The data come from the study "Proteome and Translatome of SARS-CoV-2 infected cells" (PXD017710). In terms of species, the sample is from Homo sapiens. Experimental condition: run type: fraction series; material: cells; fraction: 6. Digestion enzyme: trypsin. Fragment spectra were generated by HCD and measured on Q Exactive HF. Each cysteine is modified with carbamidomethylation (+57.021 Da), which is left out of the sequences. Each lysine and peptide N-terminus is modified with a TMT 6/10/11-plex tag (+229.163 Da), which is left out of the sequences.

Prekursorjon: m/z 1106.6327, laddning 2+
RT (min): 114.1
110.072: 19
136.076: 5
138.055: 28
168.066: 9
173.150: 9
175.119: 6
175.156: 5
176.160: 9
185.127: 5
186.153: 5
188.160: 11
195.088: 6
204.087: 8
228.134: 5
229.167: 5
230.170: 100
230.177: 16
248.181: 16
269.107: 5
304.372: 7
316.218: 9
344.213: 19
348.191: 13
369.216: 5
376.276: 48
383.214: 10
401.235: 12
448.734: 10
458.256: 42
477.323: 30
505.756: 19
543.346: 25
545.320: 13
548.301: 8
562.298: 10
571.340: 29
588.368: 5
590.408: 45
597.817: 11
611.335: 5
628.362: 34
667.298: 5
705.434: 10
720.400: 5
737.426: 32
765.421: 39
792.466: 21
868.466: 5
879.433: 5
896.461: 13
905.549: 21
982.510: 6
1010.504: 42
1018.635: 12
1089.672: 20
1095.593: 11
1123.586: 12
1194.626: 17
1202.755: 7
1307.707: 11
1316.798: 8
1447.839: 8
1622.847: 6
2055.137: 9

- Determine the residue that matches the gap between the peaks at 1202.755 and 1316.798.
  The match is asparagine (N): gap 114.043, residue mass 114.043.

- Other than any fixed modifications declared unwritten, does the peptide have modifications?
  No, there is none to report.

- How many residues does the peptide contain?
  It has 17 residues.

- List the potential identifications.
  NGGLGHMNIALLSDLTK (0.99)

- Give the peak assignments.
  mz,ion
110.072,imm H
185.127,internal-IA
195.088,internal-GH
228.134,internal-NI
230.170,intact tag
269.107,internal-HM
316.218,a1
344.213,b1
376.276,y1
401.235,b2
458.256,b3
477.323,y2
505.756,b8++
543.346,a4
562.298,b9++
571.340,b4
590.408,y3
597.817,b10++
611.335,b5-NH3
628.362,b5
705.434,y4
737.426,a6
765.421,b6
792.466,y5
868.466,b15++
879.433,b7-NH3
896.461,b7
905.549,y6
982.510,a8
1010.504,b8
1018.635,y7
1089.672,y8
1095.593,a9
1123.586,b9
1194.626,b10
1202.755,y9
1307.707,b11
1316.798,y10
1447.839,y11
1622.847,b14

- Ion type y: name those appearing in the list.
  y1, y2, y3, y4, y5, y6, y7, y8, y9, y10 and y11.

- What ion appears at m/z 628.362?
  Peak at m/z 628.362, assigned b5: the first 5 residues (NGGLG), charge 1+.